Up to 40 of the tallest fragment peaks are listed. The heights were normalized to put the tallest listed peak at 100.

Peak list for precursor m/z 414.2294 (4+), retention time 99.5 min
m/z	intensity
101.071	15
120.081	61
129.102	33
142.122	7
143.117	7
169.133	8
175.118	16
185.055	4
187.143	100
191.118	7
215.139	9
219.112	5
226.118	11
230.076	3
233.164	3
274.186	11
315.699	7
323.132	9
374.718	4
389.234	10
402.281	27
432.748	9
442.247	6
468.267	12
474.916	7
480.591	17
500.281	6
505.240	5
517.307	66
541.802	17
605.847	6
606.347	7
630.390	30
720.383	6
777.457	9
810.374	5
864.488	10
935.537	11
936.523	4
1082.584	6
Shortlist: {"TLN[+0.9840]NKFASFIDKVR": 0.55, "TLNN[+0.9840]KFASFIDKVR": 0.45}
Observed mass: 1652.888 Da
Fragment matches for the leading candidate:
ion	m/z
imm F	120.081
y1	175.118
a2	187.143
internal-FA-CO	191.118
b2	215.139
internal-FA	219.112
internal-N[+0.9840]N	230.076
y2	274.186
y5++	315.699
y6++	389.234
y3	402.281
y7++	432.748
y11+++	442.247
y8++	468.267
y12+++	480.591
y4-NH3	500.281
internal-N[+0.9840]NKF	505.240
y4	517.307
y9++	541.802
y10++	605.847
y10++ M+1	606.347
y5	630.390
y12++	720.383
y6	777.457
y7	864.488

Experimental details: The sample was sourced from Homo sapiens. Recorded for this sample: material: UPS1 protein standard spike-in; dose: 300 fmol UPS1; method: Q Exactive shotgun LC-MS/MS. Proteolysis was carried out with trypsin. How were the ions fragmented? By HCD.